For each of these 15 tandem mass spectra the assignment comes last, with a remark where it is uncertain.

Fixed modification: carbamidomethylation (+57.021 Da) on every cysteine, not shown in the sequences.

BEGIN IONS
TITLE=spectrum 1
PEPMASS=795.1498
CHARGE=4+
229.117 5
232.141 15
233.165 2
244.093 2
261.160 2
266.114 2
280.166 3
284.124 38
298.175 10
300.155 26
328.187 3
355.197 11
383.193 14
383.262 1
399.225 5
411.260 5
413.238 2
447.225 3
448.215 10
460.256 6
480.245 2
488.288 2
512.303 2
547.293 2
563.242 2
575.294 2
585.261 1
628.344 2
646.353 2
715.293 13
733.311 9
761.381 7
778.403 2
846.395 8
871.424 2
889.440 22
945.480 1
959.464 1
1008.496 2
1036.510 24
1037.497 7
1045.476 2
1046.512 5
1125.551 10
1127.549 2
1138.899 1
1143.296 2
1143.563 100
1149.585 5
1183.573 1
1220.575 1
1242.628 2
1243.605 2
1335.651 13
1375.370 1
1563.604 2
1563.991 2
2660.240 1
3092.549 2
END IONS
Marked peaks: nothing assigned
Sequence: not identified
Neutral mass: 3176.570 Da

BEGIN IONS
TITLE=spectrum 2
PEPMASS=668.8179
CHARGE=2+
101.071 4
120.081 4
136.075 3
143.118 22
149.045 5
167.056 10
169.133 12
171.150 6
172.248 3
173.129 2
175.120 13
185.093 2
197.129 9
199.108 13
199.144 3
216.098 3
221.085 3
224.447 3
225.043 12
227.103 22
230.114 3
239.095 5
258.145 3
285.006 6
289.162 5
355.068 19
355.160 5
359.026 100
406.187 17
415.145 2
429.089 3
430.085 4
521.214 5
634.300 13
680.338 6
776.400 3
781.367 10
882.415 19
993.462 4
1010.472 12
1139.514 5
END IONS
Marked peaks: nothing assigned
Sequence: no reliable match
Neutral mass: 1335.621 Da

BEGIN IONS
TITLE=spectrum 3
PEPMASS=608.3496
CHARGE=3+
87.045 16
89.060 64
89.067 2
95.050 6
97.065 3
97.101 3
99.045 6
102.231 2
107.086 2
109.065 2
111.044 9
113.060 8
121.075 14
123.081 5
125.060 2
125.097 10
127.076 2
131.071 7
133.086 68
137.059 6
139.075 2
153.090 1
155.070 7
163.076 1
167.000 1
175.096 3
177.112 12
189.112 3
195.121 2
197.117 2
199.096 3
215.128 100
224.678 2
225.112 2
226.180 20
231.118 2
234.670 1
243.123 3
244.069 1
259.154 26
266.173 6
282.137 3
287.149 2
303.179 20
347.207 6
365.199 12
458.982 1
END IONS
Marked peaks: nothing assigned
Sequence: none found
Neutral mass: 1822.027 Da

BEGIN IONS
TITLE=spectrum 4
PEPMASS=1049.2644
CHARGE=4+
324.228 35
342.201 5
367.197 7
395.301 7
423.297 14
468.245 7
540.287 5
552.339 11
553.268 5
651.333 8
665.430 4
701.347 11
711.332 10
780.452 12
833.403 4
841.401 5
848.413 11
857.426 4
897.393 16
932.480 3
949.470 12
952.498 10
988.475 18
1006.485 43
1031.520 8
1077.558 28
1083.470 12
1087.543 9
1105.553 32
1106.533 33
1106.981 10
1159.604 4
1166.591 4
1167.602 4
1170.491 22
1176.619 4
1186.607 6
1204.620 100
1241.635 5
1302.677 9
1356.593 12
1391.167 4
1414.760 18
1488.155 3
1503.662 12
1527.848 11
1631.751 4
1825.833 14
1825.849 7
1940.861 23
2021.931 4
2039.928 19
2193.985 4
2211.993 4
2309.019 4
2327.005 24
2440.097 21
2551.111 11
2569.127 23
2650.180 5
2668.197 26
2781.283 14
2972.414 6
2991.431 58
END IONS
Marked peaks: nothing assigned
Sequence: not identified
Neutral mass: 4193.028 Da

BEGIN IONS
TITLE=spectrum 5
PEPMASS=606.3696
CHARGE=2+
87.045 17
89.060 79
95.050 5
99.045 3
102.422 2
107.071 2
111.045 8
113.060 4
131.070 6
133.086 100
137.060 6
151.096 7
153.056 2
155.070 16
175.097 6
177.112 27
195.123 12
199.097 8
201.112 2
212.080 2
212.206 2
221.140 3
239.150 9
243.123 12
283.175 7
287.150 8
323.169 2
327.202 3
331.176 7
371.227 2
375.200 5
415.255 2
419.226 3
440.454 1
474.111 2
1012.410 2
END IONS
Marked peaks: nothing assigned
Sequence: no peptide assigned
Neutral mass: 1210.725 Da

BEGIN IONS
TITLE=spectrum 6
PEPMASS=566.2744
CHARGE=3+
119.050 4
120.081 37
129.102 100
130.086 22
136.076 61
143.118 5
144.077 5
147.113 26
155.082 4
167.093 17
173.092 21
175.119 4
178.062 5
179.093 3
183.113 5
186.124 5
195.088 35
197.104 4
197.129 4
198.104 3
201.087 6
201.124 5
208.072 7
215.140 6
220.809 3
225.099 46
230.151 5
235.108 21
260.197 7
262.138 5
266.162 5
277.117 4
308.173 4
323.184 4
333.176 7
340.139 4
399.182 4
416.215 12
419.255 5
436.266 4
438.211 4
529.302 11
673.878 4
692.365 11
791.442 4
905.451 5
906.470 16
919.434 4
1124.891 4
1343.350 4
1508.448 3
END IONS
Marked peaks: nothing assigned
Sequence: no peptide assigned
Neutral mass: 1695.801 Da

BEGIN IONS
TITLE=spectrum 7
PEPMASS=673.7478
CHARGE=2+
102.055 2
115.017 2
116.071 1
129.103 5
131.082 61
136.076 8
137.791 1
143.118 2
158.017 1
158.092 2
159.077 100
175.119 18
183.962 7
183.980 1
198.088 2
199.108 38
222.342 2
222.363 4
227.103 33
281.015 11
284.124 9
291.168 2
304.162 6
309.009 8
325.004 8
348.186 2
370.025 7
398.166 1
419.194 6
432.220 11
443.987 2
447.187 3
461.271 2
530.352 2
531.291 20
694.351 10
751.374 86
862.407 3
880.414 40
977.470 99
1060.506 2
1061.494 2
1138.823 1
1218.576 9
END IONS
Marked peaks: nothing assigned
Sequence: unidentified
Neutral mass: 1345.481 Da

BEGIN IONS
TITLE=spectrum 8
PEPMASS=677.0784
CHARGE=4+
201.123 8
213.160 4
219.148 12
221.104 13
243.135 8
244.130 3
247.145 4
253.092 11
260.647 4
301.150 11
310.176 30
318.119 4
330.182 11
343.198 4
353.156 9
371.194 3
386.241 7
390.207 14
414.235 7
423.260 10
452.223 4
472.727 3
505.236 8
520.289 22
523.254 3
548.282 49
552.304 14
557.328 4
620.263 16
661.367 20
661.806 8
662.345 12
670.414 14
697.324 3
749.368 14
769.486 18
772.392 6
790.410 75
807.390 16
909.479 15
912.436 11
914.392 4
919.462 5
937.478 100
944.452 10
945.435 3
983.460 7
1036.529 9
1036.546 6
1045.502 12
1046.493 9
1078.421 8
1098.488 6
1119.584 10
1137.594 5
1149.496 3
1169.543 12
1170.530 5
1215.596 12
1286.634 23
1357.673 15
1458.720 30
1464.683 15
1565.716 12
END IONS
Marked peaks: nothing assigned
Sequence: no reliable match
Neutral mass: 2704.284 Da

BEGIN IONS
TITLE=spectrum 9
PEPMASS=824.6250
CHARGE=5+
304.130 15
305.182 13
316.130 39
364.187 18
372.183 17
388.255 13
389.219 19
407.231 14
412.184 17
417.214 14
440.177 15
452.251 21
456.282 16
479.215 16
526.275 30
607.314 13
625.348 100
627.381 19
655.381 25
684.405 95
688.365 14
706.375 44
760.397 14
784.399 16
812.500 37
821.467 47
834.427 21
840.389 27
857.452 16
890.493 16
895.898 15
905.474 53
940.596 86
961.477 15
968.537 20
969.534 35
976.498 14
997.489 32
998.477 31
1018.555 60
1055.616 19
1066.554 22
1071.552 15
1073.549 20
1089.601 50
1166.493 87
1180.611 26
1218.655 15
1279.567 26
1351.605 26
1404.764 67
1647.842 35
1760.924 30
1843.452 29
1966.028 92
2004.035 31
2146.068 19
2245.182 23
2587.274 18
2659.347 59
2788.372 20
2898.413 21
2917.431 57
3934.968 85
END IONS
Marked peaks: nothing assigned
Sequence: none found
Neutral mass: 4118.089 Da

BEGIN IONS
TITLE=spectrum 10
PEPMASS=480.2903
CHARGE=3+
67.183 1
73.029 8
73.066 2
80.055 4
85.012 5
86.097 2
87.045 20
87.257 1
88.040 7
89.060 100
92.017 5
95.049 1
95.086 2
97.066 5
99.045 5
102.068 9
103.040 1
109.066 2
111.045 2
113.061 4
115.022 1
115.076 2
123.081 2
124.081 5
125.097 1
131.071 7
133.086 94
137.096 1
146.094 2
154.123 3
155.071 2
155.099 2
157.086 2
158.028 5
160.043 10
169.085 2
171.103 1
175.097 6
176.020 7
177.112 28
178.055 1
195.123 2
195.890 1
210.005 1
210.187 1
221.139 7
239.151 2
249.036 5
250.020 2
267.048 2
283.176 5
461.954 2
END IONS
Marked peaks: nothing assigned
Sequence: no reliable match
Neutral mass: 1437.849 Da

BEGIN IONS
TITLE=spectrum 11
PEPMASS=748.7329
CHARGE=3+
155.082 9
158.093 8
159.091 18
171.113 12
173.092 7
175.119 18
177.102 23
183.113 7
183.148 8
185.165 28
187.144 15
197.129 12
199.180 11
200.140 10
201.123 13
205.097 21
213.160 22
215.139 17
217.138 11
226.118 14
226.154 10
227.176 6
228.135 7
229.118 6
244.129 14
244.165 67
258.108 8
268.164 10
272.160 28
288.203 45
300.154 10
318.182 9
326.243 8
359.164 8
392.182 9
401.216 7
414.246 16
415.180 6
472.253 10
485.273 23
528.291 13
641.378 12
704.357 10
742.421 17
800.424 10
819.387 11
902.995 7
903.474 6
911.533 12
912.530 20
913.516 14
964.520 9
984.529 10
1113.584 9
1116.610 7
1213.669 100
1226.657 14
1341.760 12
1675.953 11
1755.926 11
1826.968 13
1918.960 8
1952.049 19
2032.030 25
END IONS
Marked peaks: y(1) 175.119 | y(2) 288.203 | y(6) 704.357 | y(7) 819.387 | y(17) 1918.960 | y(18) 2032.030 | b(2) 213.160 | b(3) 326.243 | y(1)-NH3 158.093 | y(4)-NH3 485.273 | a(2) 185.165 | int. SGV-H2O 226.118 | int. SGV 244.129
Sequence: IVLLFPRDDLSGVDSDVDIR - 90%
PTMs: none
Precursor error: -1.3 ppm
Share of listed intensity explained: 24%
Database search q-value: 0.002
Neutral mass: 2243.177 Da

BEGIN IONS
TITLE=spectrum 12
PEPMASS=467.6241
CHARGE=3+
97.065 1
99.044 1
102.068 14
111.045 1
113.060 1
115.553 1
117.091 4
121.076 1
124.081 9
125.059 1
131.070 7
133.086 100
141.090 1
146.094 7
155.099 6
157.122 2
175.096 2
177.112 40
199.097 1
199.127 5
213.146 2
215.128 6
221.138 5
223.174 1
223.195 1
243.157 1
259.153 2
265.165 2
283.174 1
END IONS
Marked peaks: nothing assigned
Sequence: unassigned
Neutral mass: 1399.850 Da

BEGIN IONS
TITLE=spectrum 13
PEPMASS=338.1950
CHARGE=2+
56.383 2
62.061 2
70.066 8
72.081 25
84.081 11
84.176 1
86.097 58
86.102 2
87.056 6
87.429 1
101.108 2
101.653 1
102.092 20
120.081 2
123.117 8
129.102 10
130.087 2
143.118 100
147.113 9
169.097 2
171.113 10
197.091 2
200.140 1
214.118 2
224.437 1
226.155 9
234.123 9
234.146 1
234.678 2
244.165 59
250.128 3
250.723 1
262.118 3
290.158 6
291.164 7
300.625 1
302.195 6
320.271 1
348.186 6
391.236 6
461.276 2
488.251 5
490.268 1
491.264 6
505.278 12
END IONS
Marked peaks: nothing assigned
Sequence: unknown
Neutral mass: 674.375 Da

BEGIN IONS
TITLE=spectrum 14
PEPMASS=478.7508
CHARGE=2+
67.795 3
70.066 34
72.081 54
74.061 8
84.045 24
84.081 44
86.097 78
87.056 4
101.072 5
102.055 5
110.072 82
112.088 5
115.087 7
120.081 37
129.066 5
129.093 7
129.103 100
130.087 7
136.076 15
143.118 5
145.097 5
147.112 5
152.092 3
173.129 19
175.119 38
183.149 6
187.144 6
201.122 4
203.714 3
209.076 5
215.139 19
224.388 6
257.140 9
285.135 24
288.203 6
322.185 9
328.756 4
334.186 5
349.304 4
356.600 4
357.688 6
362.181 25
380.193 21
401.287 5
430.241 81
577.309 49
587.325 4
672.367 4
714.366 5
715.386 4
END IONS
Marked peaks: y(1) 175.119 | y(4) 430.241 | y(5) 577.309 | y(6) 714.366 | y(6)++ 357.688 | b(3) 380.193 | b(3)-H2O 362.181 | a(1) 102.055 | a(2) 215.139 | int. HF-CO 257.140 | int. HF 285.135 | imm. P 70.066 | imm. T 74.061 | imm. E-H2O 84.045 | imm. L/I 86.097 | imm. H 110.072 | imm. R-NH3 112.088 | imm. F 120.081
Sequence: EIHFPTGR - 50%
Neutral mass: 955.487 Da

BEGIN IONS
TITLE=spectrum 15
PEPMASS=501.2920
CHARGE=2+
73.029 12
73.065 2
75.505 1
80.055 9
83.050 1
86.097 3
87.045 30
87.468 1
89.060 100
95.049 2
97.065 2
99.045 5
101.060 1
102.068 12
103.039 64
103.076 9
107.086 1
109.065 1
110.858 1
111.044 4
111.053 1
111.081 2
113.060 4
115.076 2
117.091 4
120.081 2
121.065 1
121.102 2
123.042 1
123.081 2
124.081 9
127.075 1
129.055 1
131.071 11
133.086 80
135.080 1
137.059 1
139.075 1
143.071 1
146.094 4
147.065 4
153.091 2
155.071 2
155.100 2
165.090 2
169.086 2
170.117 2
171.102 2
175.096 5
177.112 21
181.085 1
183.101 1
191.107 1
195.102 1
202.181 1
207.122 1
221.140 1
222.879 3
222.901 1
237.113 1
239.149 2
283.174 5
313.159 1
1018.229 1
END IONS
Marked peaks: nothing assigned
Sequence: no peptide assigned
Neutral mass: 1000.569 Da

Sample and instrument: The sample under study is from Verticillium dahliae JR2. Protein digestion was performed with trypsin. The spectra were recorded on Q Exactive HF. The software merged each recognised isotope cluster into one peak at charge 1.